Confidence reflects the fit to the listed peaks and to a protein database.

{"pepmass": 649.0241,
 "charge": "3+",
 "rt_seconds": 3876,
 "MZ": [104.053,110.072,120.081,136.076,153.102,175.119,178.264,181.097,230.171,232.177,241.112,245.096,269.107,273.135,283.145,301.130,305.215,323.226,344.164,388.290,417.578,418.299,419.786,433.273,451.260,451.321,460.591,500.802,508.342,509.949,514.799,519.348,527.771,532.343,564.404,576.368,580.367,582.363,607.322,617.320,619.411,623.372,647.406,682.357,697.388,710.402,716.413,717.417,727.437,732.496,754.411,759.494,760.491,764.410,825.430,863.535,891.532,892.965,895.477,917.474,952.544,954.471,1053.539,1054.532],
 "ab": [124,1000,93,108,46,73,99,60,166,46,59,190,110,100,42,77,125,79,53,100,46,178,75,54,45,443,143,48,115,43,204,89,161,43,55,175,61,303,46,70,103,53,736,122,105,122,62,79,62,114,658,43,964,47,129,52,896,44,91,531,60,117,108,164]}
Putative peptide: (tmtpro)-LTGAIMHYGN(deam)MK(tmtpro)
Reliability: very high
Mods: a TMTpro tag on the N-terminus, deamidation on N10 and a TMTpro tag on K12 | Calculated monoisotopic mass: 1944.0458 Da | Mass error: +2.4 ppm | Explained intensity: 73% | Backbone bonds with an ion: 11 of 11 | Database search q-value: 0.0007 | Taxon: Mus musculus | Neutral mass: 1944.050 Da | Order taken from the database: none
Ion assignments:
ion	m/z
imm M	104.053
imm H	110.072
imm Y	136.076
int(MH-CO)	241.112
int(MH)	269.107
int(HY-CO)	273.135
int(HY)	301.130
cleaved tag	305.215
b1	418.299
y1	451.321
b7(2+)	514.799
b2	519.348
y6(2+)	527.771
b3	576.368
y2	582.363
a4	619.411
b4	647.406
b10(2+)	682.357
y3	697.388
a5	732.496
y4	754.411
b5	760.491
a6	863.535
b6	891.532
y5	917.474
y6	1054.532

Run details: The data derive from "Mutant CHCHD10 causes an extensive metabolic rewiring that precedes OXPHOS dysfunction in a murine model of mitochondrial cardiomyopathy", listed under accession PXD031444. Material from Mus musculus was analysed. The sample: material: heart. Digested with trypsin. Peptides were fragmented with HCD and the spectra were recorded on Orbitrap Fusion Lumos.